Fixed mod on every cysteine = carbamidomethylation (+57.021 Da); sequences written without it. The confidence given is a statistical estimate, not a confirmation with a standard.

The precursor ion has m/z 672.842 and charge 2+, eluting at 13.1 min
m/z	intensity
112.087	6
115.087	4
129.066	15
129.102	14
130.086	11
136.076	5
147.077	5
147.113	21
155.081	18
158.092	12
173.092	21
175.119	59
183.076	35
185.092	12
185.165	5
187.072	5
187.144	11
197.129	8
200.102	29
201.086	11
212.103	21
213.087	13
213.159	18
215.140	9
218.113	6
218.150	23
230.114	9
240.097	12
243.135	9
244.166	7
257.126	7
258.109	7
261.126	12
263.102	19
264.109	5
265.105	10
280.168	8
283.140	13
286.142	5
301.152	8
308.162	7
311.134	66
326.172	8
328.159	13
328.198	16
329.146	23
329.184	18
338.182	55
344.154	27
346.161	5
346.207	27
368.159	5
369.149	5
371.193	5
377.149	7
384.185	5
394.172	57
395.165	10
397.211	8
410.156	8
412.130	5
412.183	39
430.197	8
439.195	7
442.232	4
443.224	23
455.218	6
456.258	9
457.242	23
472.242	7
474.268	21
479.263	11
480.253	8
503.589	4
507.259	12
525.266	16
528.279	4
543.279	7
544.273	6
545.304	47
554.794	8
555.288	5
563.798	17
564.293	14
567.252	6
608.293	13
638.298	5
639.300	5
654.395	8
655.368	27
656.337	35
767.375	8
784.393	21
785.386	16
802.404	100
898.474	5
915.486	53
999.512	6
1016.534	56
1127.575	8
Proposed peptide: EAQTLEQAQQAK
Chance of being right: 0.99
Formula: C55H93N17O22
Share of listed intensity explained: 60%
Residues whose order the peaks leave open: E1-A2, E6-Q7
Fragment matches:
147.113 → y1
218.150 → y2
346.207 → y3
474.268 → y4
545.304 → y5
802.404 → y7
915.486 → y8
1016.534 → y9
201.086 → b2
329.146 → b3
430.197 → b4
543.279 → b5
129.102 → y1-H2O
130.086 → y1-NH3
328.198 → y3-H2O
329.184 → y3-NH3
456.258 → y4-H2O
457.242 → y4-NH3
528.279 → y5-NH3
656.337 → y6-NH3
784.393 → y7-H2O
785.386 → y7-NH3
898.474 → y8-NH3
999.512 → y9-NH3
1127.575 → y10-NH3
563.798 → y10-H2O++
564.293 → y10-NH3++
183.076 → b2-H2O
311.134 → b3-H2O
412.183 → b4-H2O
525.266 → b5-H2O
173.092 → a2
301.152 → a3
187.144 → internal-TL-CO
197.129 → internal-TL-H2O
200.102 → internal-AQ
212.103 → internal-QT-H2O
215.140 → internal-TL
230.114 → internal-QT
240.097 → internal-EQ-H2O
243.135 → internal-LE
257.126 → internal-QQ
258.109 → internal-EQ
328.159 → internal-QAQ
371.193 → internal-LEQ
442.232 → internal-LEQA
472.242 → internal-QTLE

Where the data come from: The sample was digested using trypsin. Note that the data were acquired on Q Exactive with HCD fragmentation.